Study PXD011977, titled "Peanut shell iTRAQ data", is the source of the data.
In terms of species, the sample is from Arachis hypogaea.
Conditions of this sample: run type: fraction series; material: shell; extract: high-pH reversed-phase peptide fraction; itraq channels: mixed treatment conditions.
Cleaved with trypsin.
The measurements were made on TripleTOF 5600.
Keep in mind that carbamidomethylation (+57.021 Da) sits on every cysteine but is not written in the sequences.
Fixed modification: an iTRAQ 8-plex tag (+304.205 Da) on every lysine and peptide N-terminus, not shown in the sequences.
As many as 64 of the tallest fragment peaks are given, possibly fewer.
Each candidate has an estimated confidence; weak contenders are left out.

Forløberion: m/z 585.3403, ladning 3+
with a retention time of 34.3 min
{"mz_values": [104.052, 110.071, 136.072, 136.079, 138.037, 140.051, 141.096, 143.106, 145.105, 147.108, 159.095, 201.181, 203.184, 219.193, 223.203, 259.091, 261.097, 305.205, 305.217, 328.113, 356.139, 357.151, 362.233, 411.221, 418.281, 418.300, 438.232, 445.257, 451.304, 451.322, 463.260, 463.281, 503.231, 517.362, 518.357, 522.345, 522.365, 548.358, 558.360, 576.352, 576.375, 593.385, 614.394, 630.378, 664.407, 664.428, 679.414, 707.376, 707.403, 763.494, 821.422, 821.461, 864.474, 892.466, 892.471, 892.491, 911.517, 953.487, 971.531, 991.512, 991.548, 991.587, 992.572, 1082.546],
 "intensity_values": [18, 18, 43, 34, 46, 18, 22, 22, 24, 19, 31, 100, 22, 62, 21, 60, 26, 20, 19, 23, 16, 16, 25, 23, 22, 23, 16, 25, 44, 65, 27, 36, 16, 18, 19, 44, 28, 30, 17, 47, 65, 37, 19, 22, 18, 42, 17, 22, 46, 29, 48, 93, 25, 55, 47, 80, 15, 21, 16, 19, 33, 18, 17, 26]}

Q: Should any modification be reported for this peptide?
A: None to report.

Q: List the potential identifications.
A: GTLMNAVVAAAK (prob. 99%)

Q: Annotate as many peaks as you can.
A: [(104.052, "immonium M"), (305.217, "cleaved tag"), (362.233, "b1+"), (445.257, "b2-H2O+"), (451.322, "y1+"), (463.281, "b2+"), (522.365, "y2+"), (548.358, "a3+"), (558.360, "b3-H2O+"), (576.375, "b3+"), (593.385, "y3+"), (664.428, "y4+"), (679.414, "a4+"), (707.403, "b4+"), (763.494, "y5+"), (821.461, "b5+"), (892.491, "b6+"), (991.548, "b7+")]

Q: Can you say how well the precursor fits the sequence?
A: The calculated m/z equals 585.3533; accordingly, the error equals -22.3 ppm.

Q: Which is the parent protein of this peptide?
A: Pyrroline-5-carboxylate reductase (Ahy_A06g026881, A0A445CM34), residues 287 to 298.

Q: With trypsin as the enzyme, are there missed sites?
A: The peptide contains none.